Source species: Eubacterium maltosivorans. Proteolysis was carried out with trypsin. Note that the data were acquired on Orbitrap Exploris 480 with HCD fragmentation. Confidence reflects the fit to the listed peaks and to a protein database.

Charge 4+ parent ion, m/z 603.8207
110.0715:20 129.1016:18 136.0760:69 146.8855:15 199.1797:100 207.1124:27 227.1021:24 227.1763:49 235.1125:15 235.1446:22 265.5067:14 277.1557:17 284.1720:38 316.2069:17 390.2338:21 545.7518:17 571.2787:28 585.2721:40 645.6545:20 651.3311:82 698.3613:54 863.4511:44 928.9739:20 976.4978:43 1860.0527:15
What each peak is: 284.1720 [y2]; 585.2721 [y4]; 698.3613 [y5]; 863.4511 [y15++]; 976.4978 [y17++]; 651.3311 [y17+++]; 227.1763 [b2]; 390.2338 [b3]; 129.1016 [y1-H2O]; 199.1797 [a2]; 227.1021 [PE internal]; 277.1557 [IY internal]; 110.0715 [imm(H)]; 136.0760 [imm(Y)]
Best match: IIYAPEGTSLKEANNIIWDHK
Certainty: fairly confident
Modifications: none
Theoretical neutral mass: 2411.2485 Da
Bond coverage: 7 of 20
From protein: IMP dehydrogenase (CPZ25_008460, A0A4P9C9K0)
Protein positions: 173-193
Protein's organism: Eubacterium maltosivorans